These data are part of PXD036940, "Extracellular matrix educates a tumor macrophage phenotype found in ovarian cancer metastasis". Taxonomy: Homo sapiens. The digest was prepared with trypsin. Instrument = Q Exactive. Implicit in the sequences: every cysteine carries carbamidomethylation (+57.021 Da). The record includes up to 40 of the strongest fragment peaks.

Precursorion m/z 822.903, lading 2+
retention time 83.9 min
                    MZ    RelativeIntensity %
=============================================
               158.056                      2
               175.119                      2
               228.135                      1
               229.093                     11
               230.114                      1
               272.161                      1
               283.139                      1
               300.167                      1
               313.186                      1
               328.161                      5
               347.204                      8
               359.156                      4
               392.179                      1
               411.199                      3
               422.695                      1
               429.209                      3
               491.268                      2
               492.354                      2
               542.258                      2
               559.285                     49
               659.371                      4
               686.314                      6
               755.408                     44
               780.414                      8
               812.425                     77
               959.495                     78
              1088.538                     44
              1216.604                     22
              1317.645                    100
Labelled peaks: 175.119 is y(1) | 347.204 is y(3) | 559.285 is y(5) | 755.408 is y(7) | 812.425 is y(8) | 959.495 is y(9) | 1088.538 is y(10) | 1216.604 is y(11) | 1317.645 is y(12) | 158.056 is b(1) | 229.093 is b(2) | 328.161 is b(3) | 429.209 is b(4) | 686.314 is b(6) | 542.258 is y(5)-NH3 | 411.199 is b(4)-H2O | 300.167 is a(3) | 230.114 is TQ internal | 272.161 is AVT internal | 359.156 is TQE internal
Possible identities: {"[+43.0058]-NAVTQEFGPVPDTAR": "probable, 90%"}
Mods: carbamylation on the N-terminus | Formula: C70H109N21O25 | Monoisotopic mass: 1643.7903 Da | Matched intensity: 95% | Organism: Homo sapiens | Observed mass: 1643.791 Da